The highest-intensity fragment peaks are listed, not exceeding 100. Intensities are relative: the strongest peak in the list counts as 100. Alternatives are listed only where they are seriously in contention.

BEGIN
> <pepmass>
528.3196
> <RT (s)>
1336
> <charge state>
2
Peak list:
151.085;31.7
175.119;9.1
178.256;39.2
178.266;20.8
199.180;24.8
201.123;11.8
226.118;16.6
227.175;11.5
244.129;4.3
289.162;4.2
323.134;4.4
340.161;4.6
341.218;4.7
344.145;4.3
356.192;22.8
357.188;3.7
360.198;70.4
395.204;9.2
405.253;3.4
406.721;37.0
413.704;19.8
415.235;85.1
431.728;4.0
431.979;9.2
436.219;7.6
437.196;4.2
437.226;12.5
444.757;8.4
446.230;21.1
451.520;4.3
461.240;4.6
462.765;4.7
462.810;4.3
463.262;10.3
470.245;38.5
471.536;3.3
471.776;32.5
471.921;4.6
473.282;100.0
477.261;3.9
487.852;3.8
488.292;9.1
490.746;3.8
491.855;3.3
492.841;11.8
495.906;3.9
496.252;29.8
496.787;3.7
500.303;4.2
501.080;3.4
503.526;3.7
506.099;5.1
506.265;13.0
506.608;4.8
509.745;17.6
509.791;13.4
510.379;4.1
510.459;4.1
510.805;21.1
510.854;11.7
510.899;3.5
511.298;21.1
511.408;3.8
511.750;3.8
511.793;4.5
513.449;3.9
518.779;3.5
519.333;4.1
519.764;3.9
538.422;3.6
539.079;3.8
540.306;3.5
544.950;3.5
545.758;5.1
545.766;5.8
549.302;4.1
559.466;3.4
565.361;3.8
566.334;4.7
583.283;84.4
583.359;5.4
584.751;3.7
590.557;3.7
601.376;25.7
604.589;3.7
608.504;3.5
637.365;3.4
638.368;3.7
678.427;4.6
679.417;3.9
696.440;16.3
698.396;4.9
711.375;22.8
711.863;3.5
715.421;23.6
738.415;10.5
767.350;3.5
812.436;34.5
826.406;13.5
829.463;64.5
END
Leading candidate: LINNKIANR
How sure: 99%
Runners-up: none
Mods: none | Elemental formula: C45H82N16O13 | Monoisotopic mass: 1054.6247 Da | Precursor mass error: -0.1 ppm | Bonds covered: 8 of 8 | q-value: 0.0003 | Observed mass: 1054.625 Da
Peak labels: 175.119 y1, 199.180 a2, 227.175 b2, 289.162 y2, 341.218 b3, 357.188 internal-NNK, 360.198 y3, 406.721 y7-NH3^2, 415.235 y7^2, 463.262 y8-NH3^2, 471.776 y8^2, 473.282 y4, 566.334 b5-NH3, 583.359 b5, 601.376 y5, 678.427 b6-H2O, 679.417 b6-NH3, 696.440 b6, 698.396 y6-NH3, 715.421 y6, 812.436 y7-NH3, 829.463 y7

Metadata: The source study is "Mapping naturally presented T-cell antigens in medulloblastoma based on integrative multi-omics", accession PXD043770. Sample from Homo sapiens. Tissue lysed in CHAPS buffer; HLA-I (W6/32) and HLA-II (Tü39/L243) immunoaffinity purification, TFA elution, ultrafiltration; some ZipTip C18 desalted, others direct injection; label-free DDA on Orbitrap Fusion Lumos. The sample: material: brain tumor tissue; clinical group: medulloblastoma; extract: HLA class I immunoprecipitation (W6/32). The peptides were analyzed without enzymatic digestion. Spectra from Orbitrap Fusion Lumos, fragmentation method CID.